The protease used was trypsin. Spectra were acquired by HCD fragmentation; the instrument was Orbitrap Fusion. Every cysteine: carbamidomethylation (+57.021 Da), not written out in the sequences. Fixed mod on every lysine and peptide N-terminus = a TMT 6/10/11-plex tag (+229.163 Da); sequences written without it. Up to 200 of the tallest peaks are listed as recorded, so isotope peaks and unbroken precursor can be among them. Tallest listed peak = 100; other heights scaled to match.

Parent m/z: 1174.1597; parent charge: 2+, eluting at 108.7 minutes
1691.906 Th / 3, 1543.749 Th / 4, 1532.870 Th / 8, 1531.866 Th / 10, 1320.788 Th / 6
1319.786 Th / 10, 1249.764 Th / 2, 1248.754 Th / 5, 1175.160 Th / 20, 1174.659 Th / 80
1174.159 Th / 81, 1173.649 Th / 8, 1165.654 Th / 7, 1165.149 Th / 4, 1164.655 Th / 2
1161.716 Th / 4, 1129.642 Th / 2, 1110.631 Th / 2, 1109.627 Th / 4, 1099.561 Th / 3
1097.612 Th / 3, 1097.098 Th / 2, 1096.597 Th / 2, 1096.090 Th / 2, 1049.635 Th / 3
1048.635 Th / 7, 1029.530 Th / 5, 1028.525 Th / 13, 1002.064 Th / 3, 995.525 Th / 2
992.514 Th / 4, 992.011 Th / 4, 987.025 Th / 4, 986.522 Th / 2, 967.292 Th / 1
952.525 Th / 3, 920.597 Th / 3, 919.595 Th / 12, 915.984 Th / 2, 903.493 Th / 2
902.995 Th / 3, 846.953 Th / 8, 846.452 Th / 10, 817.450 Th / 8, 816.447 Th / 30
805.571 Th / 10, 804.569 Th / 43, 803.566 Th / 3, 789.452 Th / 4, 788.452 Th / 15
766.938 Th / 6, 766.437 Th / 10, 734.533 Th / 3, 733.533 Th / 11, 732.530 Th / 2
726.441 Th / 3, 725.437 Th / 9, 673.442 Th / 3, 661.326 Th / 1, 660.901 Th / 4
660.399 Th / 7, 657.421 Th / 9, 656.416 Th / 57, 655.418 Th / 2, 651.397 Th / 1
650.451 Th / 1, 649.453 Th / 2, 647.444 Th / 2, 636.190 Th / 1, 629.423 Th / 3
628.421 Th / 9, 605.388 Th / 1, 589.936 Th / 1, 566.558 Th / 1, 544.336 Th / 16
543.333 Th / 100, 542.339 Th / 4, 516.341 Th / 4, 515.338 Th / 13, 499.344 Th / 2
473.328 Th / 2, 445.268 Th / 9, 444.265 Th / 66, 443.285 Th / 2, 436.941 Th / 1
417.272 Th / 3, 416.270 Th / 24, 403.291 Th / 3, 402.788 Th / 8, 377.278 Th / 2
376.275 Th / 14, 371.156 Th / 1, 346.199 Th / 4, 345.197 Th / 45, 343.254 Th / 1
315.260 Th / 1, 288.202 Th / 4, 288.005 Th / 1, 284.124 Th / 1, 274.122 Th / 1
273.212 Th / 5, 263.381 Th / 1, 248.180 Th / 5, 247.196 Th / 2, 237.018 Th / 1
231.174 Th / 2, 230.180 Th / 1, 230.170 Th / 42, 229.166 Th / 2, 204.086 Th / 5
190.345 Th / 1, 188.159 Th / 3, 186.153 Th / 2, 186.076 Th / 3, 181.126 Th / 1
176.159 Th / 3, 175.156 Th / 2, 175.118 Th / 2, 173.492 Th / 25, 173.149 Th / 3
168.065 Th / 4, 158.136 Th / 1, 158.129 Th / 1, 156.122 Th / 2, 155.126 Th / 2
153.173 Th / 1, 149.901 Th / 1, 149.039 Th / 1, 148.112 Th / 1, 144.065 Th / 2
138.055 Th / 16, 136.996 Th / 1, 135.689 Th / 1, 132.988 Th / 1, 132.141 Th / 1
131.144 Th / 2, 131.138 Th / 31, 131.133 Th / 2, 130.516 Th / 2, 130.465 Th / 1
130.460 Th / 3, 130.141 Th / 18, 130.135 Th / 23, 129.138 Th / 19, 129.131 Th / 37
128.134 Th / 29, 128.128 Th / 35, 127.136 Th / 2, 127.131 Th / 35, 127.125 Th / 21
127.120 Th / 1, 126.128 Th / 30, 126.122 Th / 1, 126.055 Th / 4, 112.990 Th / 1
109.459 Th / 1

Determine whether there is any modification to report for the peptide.
The answer is no.

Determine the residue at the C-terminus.
Lysine, written K.

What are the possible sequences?
DVVICPDASLEDAKK - almost certain, 99%

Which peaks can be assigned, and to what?
reporter 126.12
reporter 126.13
reporter 127.12
reporter 127.13
reporter 127.13
reporter 127.14
reporter 128.13
reporter 128.13
reporter 129.13
reporter 129.14
reporter 130.14
reporter 130.14
reporter 131.13
reporter 131.14
reporter 131.14
reporter isotope 132.14
intact tag 230.17
intact tag isotope 231.17
internal IC 274.12
internal PDA 284.12
b1 345.20
b1 isotope 346.20
internal PDAS 371.16
y1 376.28
y1 isotope 377.28
a2 416.27
a2 isotope 417.27
b2 444.27
b2 isotope 445.27
a3 515.34
a3 isotope 516.34
b3 543.33
b3 isotope 544.34
a4 628.42
a4 isotope 629.42
y8-H2O++ 651.40
b4 656.42
b4 isotope 657.42
y8++ 660.40
y8++ isotope 660.90
y2 733.53
y2 isotope 734.53
y10++ 766.44
y10++ isotope 766.94
a5 788.45
a5 isotope 789.45
y3 804.57
y3 isotope 805.57
b5 816.45
b5 isotope 817.45
y11++ 846.45
y11++ isotope 846.95
y12++ 903.00
y12++ isotope 903.49
y4 919.60
y4 isotope 920.60
y13++ 952.53
b14++ 986.52
b14++ isotope 987.03
y14++ 1002.06
b7 1028.53
b7 isotope 1029.53
y5 1048.64
y5 isotope 1049.64
b8 1099.56
y6 1161.72
precursor-H2O++ 1165.15
precursor-NH3++ 1165.65
precursor++ 1174.16
precursor++ isotope 1174.66
precursor++ 2nd isotope 1175.16
y7 1248.75
y7 isotope 1249.76
y8 1319.79
y8 isotope 1320.79
y10 1531.87
y10 isotope 1532.87
b12 1543.75
y11 1691.91

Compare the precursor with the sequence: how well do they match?
m/z calculated: 1174.1609. Resulting error: -1.1 ppm.

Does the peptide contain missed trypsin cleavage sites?
Number missed: 1, directly after K14.